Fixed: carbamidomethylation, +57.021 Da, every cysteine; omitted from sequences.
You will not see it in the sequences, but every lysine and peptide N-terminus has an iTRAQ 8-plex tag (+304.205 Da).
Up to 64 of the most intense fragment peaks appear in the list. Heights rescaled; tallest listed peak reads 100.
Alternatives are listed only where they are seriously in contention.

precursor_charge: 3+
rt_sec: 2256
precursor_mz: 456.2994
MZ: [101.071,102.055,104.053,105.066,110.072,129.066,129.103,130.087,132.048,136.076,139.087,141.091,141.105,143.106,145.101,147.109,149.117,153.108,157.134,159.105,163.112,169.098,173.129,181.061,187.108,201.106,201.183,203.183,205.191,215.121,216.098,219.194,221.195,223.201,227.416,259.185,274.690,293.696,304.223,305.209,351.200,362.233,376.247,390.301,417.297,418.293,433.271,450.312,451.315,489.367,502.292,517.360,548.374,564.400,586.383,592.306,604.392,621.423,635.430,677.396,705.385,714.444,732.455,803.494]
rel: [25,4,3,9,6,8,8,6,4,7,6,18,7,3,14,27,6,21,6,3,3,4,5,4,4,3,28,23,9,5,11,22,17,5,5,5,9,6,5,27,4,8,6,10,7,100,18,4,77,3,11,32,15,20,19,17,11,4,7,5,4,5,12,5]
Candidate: IVSQALK [0.99]
Modified residues: only the fixed ones; Elemental formula: C48[13C]14H111N15[15N]2O16; Monoisotopic mass: 1365.8805 Da; Intensity explained: 44%; Bond coverage: 6 of 6; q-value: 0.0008; Neutral mass: 1365.876 Da; Order not shown by the fragments: none
Peak labels: y1 = 451.315; y2 = 564.400; y3 = 635.430; b1 = 418.293; b2 = 517.360; b3 = 604.392; b4 = 732.455; b5 = 803.494; b3-H2O = 586.383; b4-H2O = 714.444; a1 = 390.301; a2 = 489.367; Q immonium = 101.071; intact tag = 305.209

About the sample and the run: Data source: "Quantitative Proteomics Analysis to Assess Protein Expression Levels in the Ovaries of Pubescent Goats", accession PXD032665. Sample origin: Capra hircus. Conditions of this sample: strain: Anhui white goat; material: ovary; itraq mix: prepubertal and pubertal ovaries. Peptides were produced with trypsin as the protease. MS/MS acquired on Q Exactive HF.